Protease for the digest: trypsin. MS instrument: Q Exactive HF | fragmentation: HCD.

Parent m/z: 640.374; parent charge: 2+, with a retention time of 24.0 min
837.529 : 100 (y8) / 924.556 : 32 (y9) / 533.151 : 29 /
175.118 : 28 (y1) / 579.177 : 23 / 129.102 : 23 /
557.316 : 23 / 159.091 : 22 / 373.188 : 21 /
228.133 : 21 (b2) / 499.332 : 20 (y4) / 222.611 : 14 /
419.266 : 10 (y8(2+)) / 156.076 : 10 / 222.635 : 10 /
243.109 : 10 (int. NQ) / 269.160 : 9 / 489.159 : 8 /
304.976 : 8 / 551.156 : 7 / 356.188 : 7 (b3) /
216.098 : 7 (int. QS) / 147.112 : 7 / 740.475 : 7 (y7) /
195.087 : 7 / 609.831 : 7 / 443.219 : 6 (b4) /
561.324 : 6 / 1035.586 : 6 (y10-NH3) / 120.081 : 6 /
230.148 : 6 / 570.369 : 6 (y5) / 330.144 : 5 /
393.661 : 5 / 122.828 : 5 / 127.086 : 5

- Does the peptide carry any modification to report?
  No, there is none to report.

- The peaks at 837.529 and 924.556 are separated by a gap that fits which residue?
  Between the peaks lies a gap of 87.027, matching serine (S), for which the residue mass is 87.032.

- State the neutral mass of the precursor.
  Neutral mass: 1278.733 Da; formula: (m/z − 1.00728) × 2.

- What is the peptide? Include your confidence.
  #1 LNQSPGLAPVKR (prob. 0.99)

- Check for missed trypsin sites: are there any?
  Missed cleavages: 1; C-terminal to K11.

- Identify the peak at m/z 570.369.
  The peak at m/z 570.369 comes from y5, that is, the last 5 residues (APVKR), charge 1+.

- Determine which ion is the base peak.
  m/z 837.529 = y8; the last 8 residues (PGLAPVKR), charge 1+.

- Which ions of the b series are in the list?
  b2, b3 and b4.